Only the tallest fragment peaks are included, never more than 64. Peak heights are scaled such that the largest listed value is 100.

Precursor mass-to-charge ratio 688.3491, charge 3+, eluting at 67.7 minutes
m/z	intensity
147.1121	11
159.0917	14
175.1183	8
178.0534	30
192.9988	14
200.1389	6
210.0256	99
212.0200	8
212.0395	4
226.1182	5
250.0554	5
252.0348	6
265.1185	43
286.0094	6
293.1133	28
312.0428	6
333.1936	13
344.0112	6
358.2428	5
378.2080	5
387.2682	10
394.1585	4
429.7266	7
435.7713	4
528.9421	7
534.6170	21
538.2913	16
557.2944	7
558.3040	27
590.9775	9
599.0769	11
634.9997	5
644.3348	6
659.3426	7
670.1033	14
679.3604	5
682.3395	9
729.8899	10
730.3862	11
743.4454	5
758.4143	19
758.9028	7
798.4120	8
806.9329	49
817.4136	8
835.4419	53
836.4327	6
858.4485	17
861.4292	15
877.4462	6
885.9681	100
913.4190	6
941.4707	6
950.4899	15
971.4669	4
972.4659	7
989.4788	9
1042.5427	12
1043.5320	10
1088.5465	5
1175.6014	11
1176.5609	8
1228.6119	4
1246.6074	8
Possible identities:
1. YETGPGGTSR(me)GKPAMGDVLR 0.25
2. YETGPGGTSRGK(me)PAMGDVLR 0.15
The fragments leave the site open.
Measured neutral mass: 2062.025 Da
Annotated peaks for the leading candidate: 175.1183 y1, 265.1185 a2, 293.1133 b2, 387.2682 y3, 394.1585 b3, 429.7266 y8²⁺, 557.2944 y17³⁺, 590.9775 y18³⁺, 682.3395 precursor-H2O³⁺, 729.8899 y14²⁺, 730.3862 y14²⁺ iso1, 758.4143 y15²⁺, 798.4120 y16-NH3²⁺, 806.9329 y16²⁺, 835.4419 y17²⁺, 858.4485 y8, 877.4462 y18-NH3²⁺, 885.9681 y18²⁺, 941.4707 y19-H2O²⁺, 950.4899 y19²⁺

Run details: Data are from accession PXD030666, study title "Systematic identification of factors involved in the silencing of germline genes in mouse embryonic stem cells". Species sampled: Mus musculus. Conditions of this sample: material: embryonic stem cells; genotype: Usp7 knockout; treatment: anti-USP7 immunoprecipitation; extract: USP7 immunoprecipitate. Enzyme used for proteolysis: trypsin. For these measurements the instrument was Q Exactive Plus.